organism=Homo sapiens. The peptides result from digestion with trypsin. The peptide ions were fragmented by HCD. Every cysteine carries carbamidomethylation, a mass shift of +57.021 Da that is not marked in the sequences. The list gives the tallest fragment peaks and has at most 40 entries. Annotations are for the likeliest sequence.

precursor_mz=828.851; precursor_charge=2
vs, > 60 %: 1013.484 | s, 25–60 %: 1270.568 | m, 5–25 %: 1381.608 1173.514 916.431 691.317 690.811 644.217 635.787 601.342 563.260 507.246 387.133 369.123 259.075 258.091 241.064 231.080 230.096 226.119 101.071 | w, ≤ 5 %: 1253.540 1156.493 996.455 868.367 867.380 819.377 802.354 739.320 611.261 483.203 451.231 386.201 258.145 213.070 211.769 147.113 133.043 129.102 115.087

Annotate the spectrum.
immonium Q (101.07) | y1-H2O (129.10) | a1 (133.04) | y1 (147.11) | internal PQ (226.12) | a2 (230.10) | b2 (258.09) | y2-NH3 (258.15) | b3-H2O (369.12) | y3-NH3 (386.20) | b3 (387.13) | internal PPQQ (451.23) | internal CPPQ (483.20) | y8^2+ (507.25) | y4 (563.26) | internal PPQQC (611.26) | y10^2+ (635.79) | b5 (644.22) | y5 (691.32) | internal PPQQCQ (739.32) | y6-NH3 (802.35) | y6 (819.38) | y7 (916.43) | y8-NH3 (996.46) | y8 (1013.48) | y9-NH3 (1156.49) | y9 (1173.51) | y10-NH3 (1253.54) | y10 (1270.57)

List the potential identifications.
CPQ(deam)PCPPQQCQQK, probability 0.99